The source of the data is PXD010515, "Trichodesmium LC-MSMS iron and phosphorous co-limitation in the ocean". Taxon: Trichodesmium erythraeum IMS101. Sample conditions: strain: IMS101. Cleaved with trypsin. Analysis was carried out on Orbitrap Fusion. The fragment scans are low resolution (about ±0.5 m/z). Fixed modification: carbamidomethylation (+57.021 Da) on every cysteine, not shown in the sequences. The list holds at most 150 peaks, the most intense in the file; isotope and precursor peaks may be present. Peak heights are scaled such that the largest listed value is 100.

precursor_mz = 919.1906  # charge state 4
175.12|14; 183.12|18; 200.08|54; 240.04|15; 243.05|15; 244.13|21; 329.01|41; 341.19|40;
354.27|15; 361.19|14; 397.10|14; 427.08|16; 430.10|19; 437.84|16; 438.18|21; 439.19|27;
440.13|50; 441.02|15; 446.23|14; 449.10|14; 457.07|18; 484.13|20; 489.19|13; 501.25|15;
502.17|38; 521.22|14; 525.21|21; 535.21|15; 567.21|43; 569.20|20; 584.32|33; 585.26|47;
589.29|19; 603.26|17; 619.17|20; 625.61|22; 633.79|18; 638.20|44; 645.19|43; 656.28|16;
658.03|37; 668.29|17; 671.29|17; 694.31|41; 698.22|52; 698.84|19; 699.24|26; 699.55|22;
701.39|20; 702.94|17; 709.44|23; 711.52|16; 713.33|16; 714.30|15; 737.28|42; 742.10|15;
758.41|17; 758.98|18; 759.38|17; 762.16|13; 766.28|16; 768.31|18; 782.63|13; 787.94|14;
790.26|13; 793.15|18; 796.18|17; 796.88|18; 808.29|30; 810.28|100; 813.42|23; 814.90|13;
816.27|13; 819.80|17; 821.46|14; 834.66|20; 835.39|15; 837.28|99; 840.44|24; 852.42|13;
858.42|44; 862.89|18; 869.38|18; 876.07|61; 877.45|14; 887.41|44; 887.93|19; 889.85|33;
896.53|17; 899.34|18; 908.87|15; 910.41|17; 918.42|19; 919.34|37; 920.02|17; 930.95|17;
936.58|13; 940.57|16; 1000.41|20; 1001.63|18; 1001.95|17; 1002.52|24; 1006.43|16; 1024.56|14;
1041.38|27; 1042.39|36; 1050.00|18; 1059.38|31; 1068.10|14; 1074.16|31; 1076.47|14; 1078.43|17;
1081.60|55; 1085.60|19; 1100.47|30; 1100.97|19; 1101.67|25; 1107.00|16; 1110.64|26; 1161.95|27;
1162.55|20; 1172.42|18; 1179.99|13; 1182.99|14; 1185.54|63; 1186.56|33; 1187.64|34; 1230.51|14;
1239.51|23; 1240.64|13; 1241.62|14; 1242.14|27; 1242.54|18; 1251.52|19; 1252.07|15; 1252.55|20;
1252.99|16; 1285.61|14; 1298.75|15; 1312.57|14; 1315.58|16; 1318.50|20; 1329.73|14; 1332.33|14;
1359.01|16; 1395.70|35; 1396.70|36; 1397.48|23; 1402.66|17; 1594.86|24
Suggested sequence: QEAQPTSESTISANLDQQEAQPIGQLESSPDKPK with a sodium ion in place of a proton (+21.982 Da); the site is not settled, 40%; else another sequence or form, 60%
Precursor neutral mass: 3672.733 Da
Explained peaks: [(240.04, "b2-H2O"), (244.13, "y2"), (329.01, "b3"), (439.19, "b4-H2O"), (440.13, "b4-NH3"), (441.02, "b4-NH3 M+1"), (457.07, "b4"), (584.32, "y5"), (671.29, "y6"), (758.41, "y7"), (887.41, "y8"), (1000.41, "y9"), (1042.39, "b10-NH3"), (1059.38, "b10 or y19^2+"), (1172.42, "b11 or y21^2+"), (1185.54, "y11"), (1186.56, "y11 M+1"), (1242.54, "b12-NH3 or y23-H2O^2+"), (1251.52, "y23^2+"), (1298.75, "y12"), (1312.57, "b13-H2O"), (1395.70, "y13"), (1396.70, "y13 M+1"), (1594.86, "y15")]